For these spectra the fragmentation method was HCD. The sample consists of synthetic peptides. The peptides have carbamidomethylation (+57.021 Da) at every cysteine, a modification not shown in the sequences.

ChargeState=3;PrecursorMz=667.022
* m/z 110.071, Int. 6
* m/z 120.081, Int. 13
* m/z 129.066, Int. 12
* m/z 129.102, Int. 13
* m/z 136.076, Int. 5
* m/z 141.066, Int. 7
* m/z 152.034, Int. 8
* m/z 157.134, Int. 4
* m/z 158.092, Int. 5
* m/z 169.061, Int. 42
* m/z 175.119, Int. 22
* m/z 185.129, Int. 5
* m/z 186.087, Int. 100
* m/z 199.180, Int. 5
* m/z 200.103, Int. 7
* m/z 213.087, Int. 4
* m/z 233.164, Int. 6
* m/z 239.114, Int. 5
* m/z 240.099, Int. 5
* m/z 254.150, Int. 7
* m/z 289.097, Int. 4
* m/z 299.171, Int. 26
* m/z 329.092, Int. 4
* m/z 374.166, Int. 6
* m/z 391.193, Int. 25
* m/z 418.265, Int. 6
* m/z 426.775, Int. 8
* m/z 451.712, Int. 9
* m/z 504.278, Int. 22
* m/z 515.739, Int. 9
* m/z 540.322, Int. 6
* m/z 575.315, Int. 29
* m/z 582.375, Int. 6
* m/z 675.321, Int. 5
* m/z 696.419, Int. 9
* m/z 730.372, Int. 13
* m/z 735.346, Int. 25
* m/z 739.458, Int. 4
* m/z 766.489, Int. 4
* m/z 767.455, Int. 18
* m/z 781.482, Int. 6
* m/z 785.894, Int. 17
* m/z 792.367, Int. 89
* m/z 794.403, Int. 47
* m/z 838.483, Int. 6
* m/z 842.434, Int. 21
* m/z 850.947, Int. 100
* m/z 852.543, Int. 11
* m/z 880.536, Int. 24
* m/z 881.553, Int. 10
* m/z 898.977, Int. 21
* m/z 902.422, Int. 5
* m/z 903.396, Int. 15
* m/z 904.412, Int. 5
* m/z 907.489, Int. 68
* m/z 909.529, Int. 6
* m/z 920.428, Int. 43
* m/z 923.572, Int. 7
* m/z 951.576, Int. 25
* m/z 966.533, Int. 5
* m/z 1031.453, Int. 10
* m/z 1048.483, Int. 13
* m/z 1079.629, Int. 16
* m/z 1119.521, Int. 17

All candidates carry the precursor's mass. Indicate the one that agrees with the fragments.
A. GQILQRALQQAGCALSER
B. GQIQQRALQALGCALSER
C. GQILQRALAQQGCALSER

Answer: C
b and y ions matched: 17 for A, 10 for B and 20 for C.

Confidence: 99%
Explained peaks: AL-CO internal 157.134; a2 158.092; b2-NH3 169.061; y1 175.119; AL internal 185.129; b2 186.087; AQ internal 200.103; GCA internal 289.097; b3 299.171; y3-NH3 374.166; y3 391.193; y8-H2O++ 451.712; y4 504.278; y9-H2O++ 515.739; y5 575.315; b6 696.419; y13++ 730.372; y6 735.346; a7 739.458; b7 767.455; y14-NH3++ 785.894; y7 792.367; y14++ 794.403; y15-NH3++ 842.434; y15++ 850.947; a8 852.543; b8 880.536; y16-NH3++ 898.977; y8-H2O 902.422; y8-NH3 903.396; y16++ 907.489; y8 920.428; b9 951.576; y9-NH3 1031.453; y9 1048.483; b10 1079.629; y10 1119.521